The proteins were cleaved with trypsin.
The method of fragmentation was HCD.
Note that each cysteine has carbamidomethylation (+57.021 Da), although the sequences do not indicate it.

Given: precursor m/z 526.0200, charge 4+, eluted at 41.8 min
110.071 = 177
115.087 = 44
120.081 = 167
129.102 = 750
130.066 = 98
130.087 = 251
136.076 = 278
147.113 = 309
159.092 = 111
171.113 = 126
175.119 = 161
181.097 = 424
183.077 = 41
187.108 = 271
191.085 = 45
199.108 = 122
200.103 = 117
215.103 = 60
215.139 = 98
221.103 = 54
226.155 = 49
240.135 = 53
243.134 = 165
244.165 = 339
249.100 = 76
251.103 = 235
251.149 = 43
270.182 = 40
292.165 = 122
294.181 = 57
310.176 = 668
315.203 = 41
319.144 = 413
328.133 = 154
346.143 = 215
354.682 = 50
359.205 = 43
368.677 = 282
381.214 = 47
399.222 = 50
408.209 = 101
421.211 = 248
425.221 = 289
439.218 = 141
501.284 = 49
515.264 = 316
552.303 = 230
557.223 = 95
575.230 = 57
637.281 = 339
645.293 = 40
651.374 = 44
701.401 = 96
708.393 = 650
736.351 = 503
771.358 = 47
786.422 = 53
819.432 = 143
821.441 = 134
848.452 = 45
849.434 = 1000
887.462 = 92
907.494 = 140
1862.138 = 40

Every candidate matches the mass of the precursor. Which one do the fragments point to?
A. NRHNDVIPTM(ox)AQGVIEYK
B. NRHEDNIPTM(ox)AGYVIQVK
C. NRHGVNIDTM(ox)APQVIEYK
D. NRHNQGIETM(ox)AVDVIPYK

Candidate A.

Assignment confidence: confident
Fragment assignments:
- 110.071: imm H
- 129.102: y1-H2O
- 130.087: y1-NH3
- 136.076: imm Y
- 147.113: y1
- 171.113: internal-PT-CO
- 181.097: internal-PT-H2O
- 187.108: internal-DV-CO
- 199.108: internal-PT
- 200.103: internal-AQ
- 215.103: internal-DV
- 215.139: internal-IE-CO
- 243.134: internal-IE
- 270.182: internal-GVI
- 292.165: y2-H2O
- 310.176: y2
- 319.144: b5++
- 328.133: internal-PTM(ox)-H2O
- 346.143: internal-PTM(ox)
- 368.677: b6++
- 399.222: internal-GVIE
- 408.209: b3
- 421.211: y3-H2O
- 425.221: b7++
- 439.218: y3
- 515.264: b9-H2O++
- 552.303: y4
- 637.281: b5
- 651.374: y5
- 708.393: y6
- 736.351: b6
- 819.432: y7-NH3
- 821.441: a7
- 849.434: b7
- 907.494: y8